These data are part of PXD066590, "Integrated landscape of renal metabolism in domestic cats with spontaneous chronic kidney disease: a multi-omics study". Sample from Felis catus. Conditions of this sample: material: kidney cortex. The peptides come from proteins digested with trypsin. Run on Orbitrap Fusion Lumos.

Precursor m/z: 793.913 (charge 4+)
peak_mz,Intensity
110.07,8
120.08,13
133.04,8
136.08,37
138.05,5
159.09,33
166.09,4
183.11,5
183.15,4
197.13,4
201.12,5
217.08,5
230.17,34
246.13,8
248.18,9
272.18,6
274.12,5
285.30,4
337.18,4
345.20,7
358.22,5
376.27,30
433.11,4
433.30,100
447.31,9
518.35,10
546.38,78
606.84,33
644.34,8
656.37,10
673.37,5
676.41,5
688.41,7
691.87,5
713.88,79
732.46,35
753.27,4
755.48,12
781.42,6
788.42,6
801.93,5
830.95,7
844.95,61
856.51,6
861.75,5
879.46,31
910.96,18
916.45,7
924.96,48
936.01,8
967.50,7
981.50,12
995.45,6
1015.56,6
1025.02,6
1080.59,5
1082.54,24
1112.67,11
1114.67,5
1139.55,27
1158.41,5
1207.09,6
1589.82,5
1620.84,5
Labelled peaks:
mz,ion
376.27,y1
433.30,y2
546.38,y3
732.46,y4
345.20,b1
606.84,b6^2+
656.37,b7^2+
713.88,b8^2+
1589.82,b9
844.95,b10^2+
924.96,b11^2+
981.50,b12^2+
1025.02,b13^2+
1082.54,b14^2+
1139.55,b15^2+
358.22,y4-17^2+
916.45,b11-17^2+
183.11,int. IS-18
201.12,int. IS
246.13,int. C(+57.02)I-28
274.12,int. C(+57.02)I
120.08,F immonium
133.04,C(cam) immonium
136.08,Y immonium
159.09,W immonium
230.17,whole tag
Putative peptide: (+229.16)-DTFFK(+229.16)DVDYVC(+57.02)ISDNYWLGK(+229.16)
Est. probability: 99%
Molecular formula: C139[13C]12H221N28[15N]3O41S
Calculated monoisotopic mass: 3171.6196 Da
Explained intensity: 73%
Bonds covered: 15 of 19
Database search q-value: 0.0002
From protein: Cytosolic non-specific dipeptidase (CNDP2, A0ABI7X4T6)
Residues: 182-201
Precursor neutral mass: 3171.623 Da